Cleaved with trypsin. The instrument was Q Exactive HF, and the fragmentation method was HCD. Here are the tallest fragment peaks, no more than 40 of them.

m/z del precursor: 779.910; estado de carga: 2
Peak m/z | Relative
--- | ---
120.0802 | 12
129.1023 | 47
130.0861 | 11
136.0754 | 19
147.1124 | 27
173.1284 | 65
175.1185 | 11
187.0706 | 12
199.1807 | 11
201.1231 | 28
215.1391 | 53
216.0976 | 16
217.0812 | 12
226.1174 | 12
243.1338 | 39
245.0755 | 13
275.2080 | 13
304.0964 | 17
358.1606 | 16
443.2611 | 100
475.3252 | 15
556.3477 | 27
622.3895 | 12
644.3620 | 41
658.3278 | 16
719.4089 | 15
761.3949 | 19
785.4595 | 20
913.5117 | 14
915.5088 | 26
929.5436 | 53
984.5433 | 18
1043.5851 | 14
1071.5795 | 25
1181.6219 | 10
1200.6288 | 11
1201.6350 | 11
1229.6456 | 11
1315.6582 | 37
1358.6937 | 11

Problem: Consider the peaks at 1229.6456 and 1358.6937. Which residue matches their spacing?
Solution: Observed difference: 129.0481. Matching residue: glutamate (E). Residue mass: 129.0426.

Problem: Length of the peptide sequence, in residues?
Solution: A total of 14 residues.

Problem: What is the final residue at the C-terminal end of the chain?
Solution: K = lysine.

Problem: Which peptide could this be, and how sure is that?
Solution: SIEGENPLYLPQAK
Assignment confidence: 99%

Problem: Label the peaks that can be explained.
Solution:
- y1, 147.1124
- y4, 443.2611
- y5, 556.3477
- y6, 719.4089
- y8, 929.5436
- y9, 1043.5851
- y11, 1229.6456
- y12, 1358.6937
- b2, 201.1231
- y1-H2O, 129.1023
- y1-NH3, 130.0861
- a2, 173.1284
- internal-EG, 187.0706
- internal-IE-CO, 215.1391
- internal-PQ, 226.1174
- internal-IE, 243.1338
- imm(Y), 136.0754